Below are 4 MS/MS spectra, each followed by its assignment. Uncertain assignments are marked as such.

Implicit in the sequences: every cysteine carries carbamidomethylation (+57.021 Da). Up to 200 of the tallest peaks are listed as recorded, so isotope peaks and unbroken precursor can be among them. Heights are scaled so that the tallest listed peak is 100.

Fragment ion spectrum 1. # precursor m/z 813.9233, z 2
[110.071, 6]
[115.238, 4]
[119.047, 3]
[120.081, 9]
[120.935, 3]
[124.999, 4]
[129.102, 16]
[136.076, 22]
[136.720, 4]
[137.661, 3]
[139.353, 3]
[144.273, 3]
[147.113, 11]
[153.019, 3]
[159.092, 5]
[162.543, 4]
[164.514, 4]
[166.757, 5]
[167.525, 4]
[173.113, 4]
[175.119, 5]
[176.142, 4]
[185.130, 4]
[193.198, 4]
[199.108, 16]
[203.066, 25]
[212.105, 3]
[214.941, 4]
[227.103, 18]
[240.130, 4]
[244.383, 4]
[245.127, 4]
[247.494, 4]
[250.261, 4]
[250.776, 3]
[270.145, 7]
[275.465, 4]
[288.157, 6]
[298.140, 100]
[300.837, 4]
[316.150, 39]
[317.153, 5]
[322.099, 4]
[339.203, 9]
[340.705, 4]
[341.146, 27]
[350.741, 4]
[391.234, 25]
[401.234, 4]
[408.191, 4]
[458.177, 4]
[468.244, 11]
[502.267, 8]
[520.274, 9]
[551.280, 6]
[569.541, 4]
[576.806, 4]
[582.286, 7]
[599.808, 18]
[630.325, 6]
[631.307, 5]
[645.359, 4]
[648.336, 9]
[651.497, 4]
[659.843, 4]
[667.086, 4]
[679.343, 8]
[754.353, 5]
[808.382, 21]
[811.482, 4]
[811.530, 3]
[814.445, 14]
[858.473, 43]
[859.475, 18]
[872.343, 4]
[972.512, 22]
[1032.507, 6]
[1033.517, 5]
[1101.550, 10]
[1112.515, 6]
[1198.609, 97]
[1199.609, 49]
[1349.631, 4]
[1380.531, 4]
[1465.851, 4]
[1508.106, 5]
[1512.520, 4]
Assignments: 147.113 is y1, 391.234 is y3, 520.274 is y4, 648.336 is y5, 858.473 is y7, 972.512 is y8, 1101.550 is y9, 551.280 is y9++, 1198.609 is y10, 599.808 is y10++, 203.066 is b2, 316.150 is b3, 129.102 is y1-H2O, 502.267 is y4-H2O, 630.325 is y5-H2O, 631.307 is y5-NH3, 298.140 is b3-H2O, 288.157 is a3, 199.108 is int PE-CO, 212.105 is int NP, 227.103 is int PE, 245.127 is int PF, 339.203 is int PLQ, 341.146 is int PEN, 468.244 is int PLQE, 679.343 is int PENPLQ, 120.081 is immonium F, 317.153 is b3 13C, 859.475 is y7 13C, 1199.609 is y10 13C
Possible peptides:
#1 DSLLPENPLQEPFK: firm
Bond coverage: 10 of 13
Source protein: Methylsterol monooxygenase 1 (MSMO1, Q15800)

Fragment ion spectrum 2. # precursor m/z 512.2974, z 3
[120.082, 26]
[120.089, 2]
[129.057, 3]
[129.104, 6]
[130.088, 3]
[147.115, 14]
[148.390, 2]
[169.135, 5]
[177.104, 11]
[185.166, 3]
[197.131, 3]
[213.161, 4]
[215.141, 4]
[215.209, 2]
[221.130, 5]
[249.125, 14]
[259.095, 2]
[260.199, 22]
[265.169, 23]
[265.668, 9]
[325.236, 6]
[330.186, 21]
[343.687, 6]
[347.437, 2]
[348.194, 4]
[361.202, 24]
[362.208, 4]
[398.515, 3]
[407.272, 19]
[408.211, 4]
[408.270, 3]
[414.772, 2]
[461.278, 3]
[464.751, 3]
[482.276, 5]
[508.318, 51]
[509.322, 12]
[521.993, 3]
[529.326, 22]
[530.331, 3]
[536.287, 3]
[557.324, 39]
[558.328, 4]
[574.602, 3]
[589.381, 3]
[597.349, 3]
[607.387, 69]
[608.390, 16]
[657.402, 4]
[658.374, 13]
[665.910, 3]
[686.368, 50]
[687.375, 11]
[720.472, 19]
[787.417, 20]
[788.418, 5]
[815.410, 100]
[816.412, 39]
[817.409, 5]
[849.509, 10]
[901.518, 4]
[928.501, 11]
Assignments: 147.115 is y1, 260.199 is y2, 407.272 is y3, 508.318 is y4, 607.387 is y5, 720.472 is y6, 849.509 is y7, 361.202 is b3, 557.324 is b5, 686.368 is b6, 343.687 is b6++, 815.410 is b7, 408.211 is b7++, 928.501 is b8, 464.751 is b8++, 129.104 is y1-H2O, 130.088 is y1-NH3, 589.381 is y5-H2O, 177.104 is a2, 529.326 is a5, 658.374 is a6, 787.417 is a7, 169.135 is int PV-CO, 185.166 is int IV-CO, 197.131 is int PV, 213.161 is int IV, 221.130 is int TF-CO, 249.125 is int TF, 259.095 is int EE, 330.186 is int VTF-H2O, 348.194 is int VTF, 362.208 is int TFL, 461.278 is int IVTF, 482.276 is int RPVE, 120.082 is immonium F, 509.322 is y4 13C, 530.331 is a5 13C, 558.328 is b5 13C, 608.390 is y5 13C, 687.375 is b6 13C, 788.418 is a7 13C, 816.412 is b7 13C, 817.409 is b7 13C2
Possible peptides:
#1 GFRPVEEIVTFLK: firm
Bond coverage: 9 of 12
Source protein: Mannose-6-phosphate isomerase (MPI, P34949)

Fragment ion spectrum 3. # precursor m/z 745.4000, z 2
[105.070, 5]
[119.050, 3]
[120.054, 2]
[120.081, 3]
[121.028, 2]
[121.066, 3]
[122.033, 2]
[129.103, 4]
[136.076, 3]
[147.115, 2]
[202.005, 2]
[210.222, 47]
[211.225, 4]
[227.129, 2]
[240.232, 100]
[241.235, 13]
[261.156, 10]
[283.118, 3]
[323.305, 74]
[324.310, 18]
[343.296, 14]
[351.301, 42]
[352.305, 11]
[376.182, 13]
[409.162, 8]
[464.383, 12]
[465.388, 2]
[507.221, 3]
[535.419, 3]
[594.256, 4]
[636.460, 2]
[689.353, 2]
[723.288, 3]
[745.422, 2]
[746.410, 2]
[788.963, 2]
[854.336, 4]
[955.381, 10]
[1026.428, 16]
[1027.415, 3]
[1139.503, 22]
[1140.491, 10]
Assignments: 147.115 is y1, 129.103 is y1-H2O, 120.081 is immonium F
Possible peptides:
#1 (+43.01)-PPLLATMSRADFK: tentative
#2 KGLSQTVSQEERK: speculative

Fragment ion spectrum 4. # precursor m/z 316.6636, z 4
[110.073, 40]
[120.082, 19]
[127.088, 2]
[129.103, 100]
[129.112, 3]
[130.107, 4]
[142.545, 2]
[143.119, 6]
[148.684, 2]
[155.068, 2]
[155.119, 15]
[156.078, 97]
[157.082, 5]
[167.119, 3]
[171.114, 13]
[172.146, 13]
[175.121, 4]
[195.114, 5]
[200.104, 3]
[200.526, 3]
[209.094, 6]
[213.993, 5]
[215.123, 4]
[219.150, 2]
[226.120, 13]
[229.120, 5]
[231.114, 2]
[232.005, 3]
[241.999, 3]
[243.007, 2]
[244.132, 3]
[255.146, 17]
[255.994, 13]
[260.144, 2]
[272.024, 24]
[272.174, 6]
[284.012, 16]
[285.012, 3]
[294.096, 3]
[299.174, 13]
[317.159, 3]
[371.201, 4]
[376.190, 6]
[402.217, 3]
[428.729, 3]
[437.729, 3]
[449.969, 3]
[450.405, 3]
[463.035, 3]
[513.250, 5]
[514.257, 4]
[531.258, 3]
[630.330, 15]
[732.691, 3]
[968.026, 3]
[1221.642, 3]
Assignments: 156.078 is y1, 255.146 is y2, 402.217 is y3, 531.258 is y4, 630.330 is y5, 260.144 is b2, 513.250 is y4-H2O, 371.201 is y6-NH3++, 376.190 is int VEF, 110.073 is immonium H, 120.082 is immonium F, 157.082 is y1 13C
Possible peptides:
#1 KMMDKVEFVH: firm
Bond coverage: 6 of 9
Source protein: Serine--tRNA ligase, cytoplasmic (SARS1, P49591)

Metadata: The sample was taken from Homo sapiens. Note that fragmentation was by HCD.